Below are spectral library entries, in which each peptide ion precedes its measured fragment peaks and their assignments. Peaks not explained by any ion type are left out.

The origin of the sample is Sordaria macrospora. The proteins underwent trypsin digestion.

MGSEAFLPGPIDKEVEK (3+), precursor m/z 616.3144
(129.102 2) (y1-H2O)
(130.087 2) (y1-NH3)
(147.113 3) (y1)
(155.081 3) (internal PG)
(161.074 3) (a2)
(189.069 7) (b2)
(191.118 2) (internal AF-CO)
(201.087 2) (internal EA)
(217.081 3) (internal SE)
(219.112 5) (internal AF)
(256.094 2) (internal GSE-H2O)
(258.091 2) (b3-H2O)
(258.146 2) (y2-H2O)
(270.109 2) (internal SEA-H2O)
(274.103 1) (internal GSE)
(276.102 3) (b3)
(276.156 2) (y2)
(288.118 5) (internal SEA)
(345.141 3) (internal GSEA)
(348.157 4) (internal EAF)
(387.132 1) (b4-H2O)
(435.186 2) (internal SEAF)
(458.168 1) (b5-H2O)
(479.266 4) (y8^2)
(480.246 4) (internal PGPID)
(507.778 3) (y9^2)
(608.339 3) (internal PGPIDK)
(612.845 4) (y11^2)
(623.247 1) (b6)
(632.365 6) (y5)
(747.388 5) (y6)
(860.468 1) (y7)
(957.529 8) (y8)
(1014.545 10) (y9)
(1093.582 3) (y10-H2O)
(1111.599 100) (y10)
(1224.677 4) (y11)
Posterior probability: 99%

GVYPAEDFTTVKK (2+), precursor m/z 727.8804
(129.102 24) (a2)
(130.086 4) (y1-NH3)
(136.075 100) (imm(Y))
(141.102 9) (internal PA-CO)
(147.112 8) (y1)
(157.097 8) (b2)
(169.097 10) (internal PA)
(233.128 4) (internal YP-CO)
(257.197 2) (y2-H2O)
(261.124 3) (internal YP)
(275.207 7) (y2)
(298.140 7) (internal PAE)
(302.150 2) (b3-H2O)
(320.160 6) (b3)
(332.161 2) (internal YPA)
(374.277 2) (y3)
(413.166 10) (internal PAED)
(417.210 1) (b4)
(475.326 3) (y4)
(519.776 2) (y9^2)
(559.300 3) (y10-H2O^2)
(560.236 3) (internal PAEDF)
(568.302 52) (y10^2)
(576.369 5) (y5)
(649.832 17) (y11^2)
(661.285 3) (internal PAEDFT)
(723.436 12) (y6)
(838.466 13) (y7)
(949.503 3) (y8-H2O)
(967.507 24) (y8)
(1020.542 1) (y9-H2O)
(1038.543 32) (y9)
(1117.579 3) (y10-H2O)
(1135.597 75) (y10)
(1298.661 6) (y11)
Posterior probability: 99%